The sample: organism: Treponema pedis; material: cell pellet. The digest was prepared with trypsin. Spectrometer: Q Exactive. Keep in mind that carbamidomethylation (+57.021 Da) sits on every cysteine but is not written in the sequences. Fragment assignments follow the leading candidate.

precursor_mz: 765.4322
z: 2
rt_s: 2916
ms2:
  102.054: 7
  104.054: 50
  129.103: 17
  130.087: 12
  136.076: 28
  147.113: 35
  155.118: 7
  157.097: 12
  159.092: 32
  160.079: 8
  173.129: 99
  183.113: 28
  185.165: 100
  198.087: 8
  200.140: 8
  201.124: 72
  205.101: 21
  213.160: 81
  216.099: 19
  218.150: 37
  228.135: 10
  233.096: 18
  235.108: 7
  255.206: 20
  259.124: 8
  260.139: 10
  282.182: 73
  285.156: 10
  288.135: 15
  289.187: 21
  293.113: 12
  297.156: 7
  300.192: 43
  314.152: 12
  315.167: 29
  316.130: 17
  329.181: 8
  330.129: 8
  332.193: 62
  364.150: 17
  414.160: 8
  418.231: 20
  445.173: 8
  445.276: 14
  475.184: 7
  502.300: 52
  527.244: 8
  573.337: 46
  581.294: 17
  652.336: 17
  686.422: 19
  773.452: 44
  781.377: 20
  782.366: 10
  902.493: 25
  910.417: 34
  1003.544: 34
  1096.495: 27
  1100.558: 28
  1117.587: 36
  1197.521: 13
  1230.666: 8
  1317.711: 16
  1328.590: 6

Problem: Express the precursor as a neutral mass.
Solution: (m/z − 1.00728) × 2 = 1528.850 Da.

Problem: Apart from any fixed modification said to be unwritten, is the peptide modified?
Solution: Nope.

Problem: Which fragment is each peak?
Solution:
147.113	y1 +K
218.150	y2 +A
332.193	y3 +N
445.276	y4 +I
502.300	y5 +G
573.337	y6 +A
686.422	y7 +L
773.452	y8 +S
902.493	y9 +E
1003.544	y10 +T
1117.587	y11 +N
1230.666	y12 +I
1317.711	y13 +S
213.160	b2 +VL
300.192	b3 +S
129.103	y1-H2O
130.087	y1-NH3
200.140	y2-H2O
201.124	y2-NH3
315.167	y3-NH3
1100.558	y11-NH3
282.182	b3-H2O
185.165	a2
198.087	NT-H2O internal
216.099	NT internal
228.135	IN internal
285.156	GIN internal
329.181	INT internal
102.054	imm E

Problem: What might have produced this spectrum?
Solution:
- VLSINTESLAGINAK [99%]
Another precursor seems to contribute: VTMTWEEAYEAAK (2+, m/z 764.85): y3 289.187, y4 418.231, y5 581.294, y7 781.377, y8 910.417, y9 1096.495, y11 1328.590